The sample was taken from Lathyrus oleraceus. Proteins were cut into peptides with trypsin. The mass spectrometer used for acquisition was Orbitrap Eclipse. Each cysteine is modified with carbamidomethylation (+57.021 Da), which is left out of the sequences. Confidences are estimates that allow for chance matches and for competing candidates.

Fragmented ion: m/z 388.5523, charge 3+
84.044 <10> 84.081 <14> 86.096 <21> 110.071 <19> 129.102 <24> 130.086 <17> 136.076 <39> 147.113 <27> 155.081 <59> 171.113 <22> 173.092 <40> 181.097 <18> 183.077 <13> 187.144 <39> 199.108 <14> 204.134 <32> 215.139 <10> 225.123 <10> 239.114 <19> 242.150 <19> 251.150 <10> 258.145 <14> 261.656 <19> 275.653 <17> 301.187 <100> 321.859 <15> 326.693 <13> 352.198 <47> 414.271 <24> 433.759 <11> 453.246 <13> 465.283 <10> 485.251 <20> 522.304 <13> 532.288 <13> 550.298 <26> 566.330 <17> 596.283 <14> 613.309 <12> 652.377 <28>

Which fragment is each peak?
y1 +K at 147.113, y2 +G at 204.134, y3 +P at 301.187, y4 +L at 414.271, y6 +TH at 652.377, y6(2+) at 326.693, y8(2+) +TI at 433.759, y9(3+) +P at 321.859, y1-H2O at 129.102, y1-NH3 at 130.086, b2-H2O at 183.077, a2 at 173.092, int ITH at 352.198, int TITH at 453.246, int ITHL at 465.283, int PTITH at 550.298, imm(E-H2O) at 84.044, imm(K-NH3) at 84.081, imm(L/I) at 86.096, imm(H) at 110.071

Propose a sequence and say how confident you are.
EAPTITHLPGK
Conf.: 0.99
Competing matches: none